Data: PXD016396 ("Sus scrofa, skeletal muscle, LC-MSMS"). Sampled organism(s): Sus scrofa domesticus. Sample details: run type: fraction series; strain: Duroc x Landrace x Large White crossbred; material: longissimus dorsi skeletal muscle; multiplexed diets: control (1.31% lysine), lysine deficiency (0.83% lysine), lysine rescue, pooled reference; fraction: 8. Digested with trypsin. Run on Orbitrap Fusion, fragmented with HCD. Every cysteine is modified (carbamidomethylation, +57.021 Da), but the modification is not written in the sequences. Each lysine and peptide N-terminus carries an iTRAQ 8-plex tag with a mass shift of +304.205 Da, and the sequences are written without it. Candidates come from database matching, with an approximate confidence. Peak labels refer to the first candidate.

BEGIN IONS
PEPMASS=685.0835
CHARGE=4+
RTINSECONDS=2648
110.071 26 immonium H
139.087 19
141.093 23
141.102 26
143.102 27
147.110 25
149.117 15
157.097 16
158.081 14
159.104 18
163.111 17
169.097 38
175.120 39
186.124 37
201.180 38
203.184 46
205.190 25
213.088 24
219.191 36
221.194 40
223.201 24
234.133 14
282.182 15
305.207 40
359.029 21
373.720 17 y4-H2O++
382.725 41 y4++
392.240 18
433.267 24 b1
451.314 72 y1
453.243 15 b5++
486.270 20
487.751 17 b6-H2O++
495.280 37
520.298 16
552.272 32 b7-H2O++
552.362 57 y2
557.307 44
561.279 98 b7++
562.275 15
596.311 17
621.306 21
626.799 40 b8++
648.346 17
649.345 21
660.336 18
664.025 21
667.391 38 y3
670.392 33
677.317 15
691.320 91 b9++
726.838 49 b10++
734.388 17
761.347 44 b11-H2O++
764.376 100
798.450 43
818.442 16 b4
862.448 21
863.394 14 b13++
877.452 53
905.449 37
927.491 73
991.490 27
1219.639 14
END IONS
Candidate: QFTHSSEMEASADTFPDTK (confidence 99%)
Modified residues: only the fixed ones; Formula: C104[13C]14H181N29[15N]2O41S; Error: -4.1 ppm; Explained intensity: 34%; Bonds covered: 12 of 18; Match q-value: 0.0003; Order not shown by the fragments: F2-H4, S6-E7, S11-D13, T14-F15